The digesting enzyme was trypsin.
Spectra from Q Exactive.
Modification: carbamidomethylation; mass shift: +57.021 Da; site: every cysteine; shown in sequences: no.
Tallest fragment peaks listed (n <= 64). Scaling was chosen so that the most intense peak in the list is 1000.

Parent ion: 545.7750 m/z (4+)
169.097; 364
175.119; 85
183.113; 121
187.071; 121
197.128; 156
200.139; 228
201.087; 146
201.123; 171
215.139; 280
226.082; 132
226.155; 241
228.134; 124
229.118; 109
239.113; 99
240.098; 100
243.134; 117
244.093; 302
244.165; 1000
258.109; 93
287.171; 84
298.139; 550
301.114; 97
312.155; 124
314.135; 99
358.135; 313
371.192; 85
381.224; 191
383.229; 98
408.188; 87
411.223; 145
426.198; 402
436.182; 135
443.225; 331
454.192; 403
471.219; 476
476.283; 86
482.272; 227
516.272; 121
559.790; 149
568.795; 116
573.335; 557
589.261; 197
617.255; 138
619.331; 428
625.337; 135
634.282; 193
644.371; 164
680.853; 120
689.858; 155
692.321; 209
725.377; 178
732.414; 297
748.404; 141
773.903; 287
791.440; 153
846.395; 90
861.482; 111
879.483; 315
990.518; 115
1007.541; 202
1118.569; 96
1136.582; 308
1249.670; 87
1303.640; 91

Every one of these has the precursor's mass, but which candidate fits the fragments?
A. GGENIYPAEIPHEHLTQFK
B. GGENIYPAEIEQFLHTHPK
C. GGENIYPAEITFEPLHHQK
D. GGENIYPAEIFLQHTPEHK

Answer: B (GGENIYPAEIEQFLHTHPK).

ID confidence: 99%
Fragment assignments:
244.17,y2
381.22,y3
482.27,y4
619.33,y5
732.41,y6
879.48,y7
1007.54,y8
1136.58,y9
568.80,y9++
1249.67,y10
625.34,y10++
689.86,y11++
725.38,y12++
773.90,y13++
516.27,y13+++
244.09,b3
358.14,b4
471.22,b5
634.28,b6
226.16,y2-H2O
990.52,y8-NH3
1118.57,y9-H2O
559.79,y9-H2O++
680.85,y11-H2O++
226.08,b3-H2O
454.19,b5-NH3
617.26,b6-NH3
443.23,a5
169.10,PA internal
187.07,GE internal
200.14,NI-CO internal
201.09,AE internal
215.14,EI-CO internal
228.13,NI internal
239.11,HT internal
240.10,EQ-H2O internal
243.13,EI internal
258.11,EQ internal
298.14,PAE internal
301.11,GEN internal
371.19,IEQ internal
411.22,PAEI internal